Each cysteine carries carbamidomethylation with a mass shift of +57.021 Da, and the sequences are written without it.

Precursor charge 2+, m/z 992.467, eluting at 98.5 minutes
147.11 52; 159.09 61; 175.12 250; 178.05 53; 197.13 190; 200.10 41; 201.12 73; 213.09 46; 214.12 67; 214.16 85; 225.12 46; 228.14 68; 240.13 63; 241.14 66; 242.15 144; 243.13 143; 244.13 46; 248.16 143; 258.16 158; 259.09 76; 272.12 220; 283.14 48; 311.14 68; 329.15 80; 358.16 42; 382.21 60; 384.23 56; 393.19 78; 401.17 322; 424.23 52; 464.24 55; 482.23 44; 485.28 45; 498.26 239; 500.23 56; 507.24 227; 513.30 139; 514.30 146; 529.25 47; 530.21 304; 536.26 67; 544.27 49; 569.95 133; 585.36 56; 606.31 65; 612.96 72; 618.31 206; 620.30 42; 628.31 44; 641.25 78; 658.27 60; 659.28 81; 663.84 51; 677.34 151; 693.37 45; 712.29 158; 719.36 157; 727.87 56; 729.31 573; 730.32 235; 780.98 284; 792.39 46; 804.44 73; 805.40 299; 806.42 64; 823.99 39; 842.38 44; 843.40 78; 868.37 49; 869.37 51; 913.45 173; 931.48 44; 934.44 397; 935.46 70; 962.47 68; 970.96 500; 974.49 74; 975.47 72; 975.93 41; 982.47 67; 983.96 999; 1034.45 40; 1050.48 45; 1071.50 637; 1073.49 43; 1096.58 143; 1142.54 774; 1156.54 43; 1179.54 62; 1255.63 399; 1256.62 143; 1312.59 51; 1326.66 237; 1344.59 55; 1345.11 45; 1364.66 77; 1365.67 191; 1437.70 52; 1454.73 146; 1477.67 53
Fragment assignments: 175.12 is y(1)+ +R; 393.19 is y(3)+ +SM; 507.24 is y(4)+ +N; 606.31 is y(5)+ +V; 677.34 is y(6)+ +A; 805.40 is y(7)+ +Q; 934.44 is y(8)+ +E; 1071.50 is y(9)+ +H; 536.26 is y(9)++; 1142.54 is y(10)+ +A; 1255.63 is y(11)+ +L; 628.31 is y(11)++; 1326.66 is y(12)+ +A; 663.84 is y(12)++; 1454.73 is y(13)+ +Q; 727.87 is y(13)++; 792.39 is y(14)++ +E; 913.45 is y(16)++ +LE; 272.12 is b(2)+ +(carb)-DL; 401.17 is b(3)+ +E; 530.21 is b(4)+ +E; 658.27 is b(5)+ +Q; 729.31 is b(6)+ +A; 842.38 is b(7)+ +L; 1050.48 is b(9)+ +AH; 1179.54 is b(10)+ +E; 1477.67 is b(13)+ +QAV; 1437.70 is y(13)-NH3+; 719.36 is y(13)-NH3++; 712.29 is b(6)-NH3+; 244.13 is a(2)+; 983.96 is p-NH3++; 200.10 is int(QA); 214.12 is int(VN); 225.12 is int(LE-H2O); 243.13 is int(LE); 259.09 is int(EE); 311.14 is int(EQA-H2O); 329.15 is int(EQA); 384.23 is int(QALA)
What it could be: {"(carb)-DLEEQALAHEQAVNSMR": "more likely than not, 80%"}
Neutral mass: 1982.919 Da

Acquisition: Taxon: Nematostella vectensis. Proteolysis: trypsin. For these measurements the instrument was Q Exactive and fragmentation was done by HCD.